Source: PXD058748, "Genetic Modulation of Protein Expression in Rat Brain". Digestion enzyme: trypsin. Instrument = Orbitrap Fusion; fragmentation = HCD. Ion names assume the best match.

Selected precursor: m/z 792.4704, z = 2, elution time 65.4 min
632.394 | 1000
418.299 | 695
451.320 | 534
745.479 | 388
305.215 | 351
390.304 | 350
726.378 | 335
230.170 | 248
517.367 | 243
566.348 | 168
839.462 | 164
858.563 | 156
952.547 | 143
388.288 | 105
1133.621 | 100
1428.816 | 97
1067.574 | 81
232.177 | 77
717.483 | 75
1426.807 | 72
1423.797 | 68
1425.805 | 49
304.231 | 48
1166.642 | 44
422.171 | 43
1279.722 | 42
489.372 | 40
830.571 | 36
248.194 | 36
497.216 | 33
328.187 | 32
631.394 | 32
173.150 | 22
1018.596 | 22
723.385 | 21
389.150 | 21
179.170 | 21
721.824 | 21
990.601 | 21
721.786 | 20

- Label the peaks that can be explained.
  451.320: y1
566.348: y2
726.378: y3
839.462: y4
952.547: y5
1067.574: y6
1166.642: y7
418.299: b1
517.367: b2
632.394: b3
745.479: b4
858.563: b5
1018.596: b6
1133.621: b7
390.304: a1
489.372: a2
717.483: a4
830.571: a5
990.601: a6
328.187: internal VDI
389.150: internal IC(cam)D
305.215: intact tag

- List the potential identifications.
  #1 (tmtpro)-LVDIIC(cam)DK(tmtpro) (99%)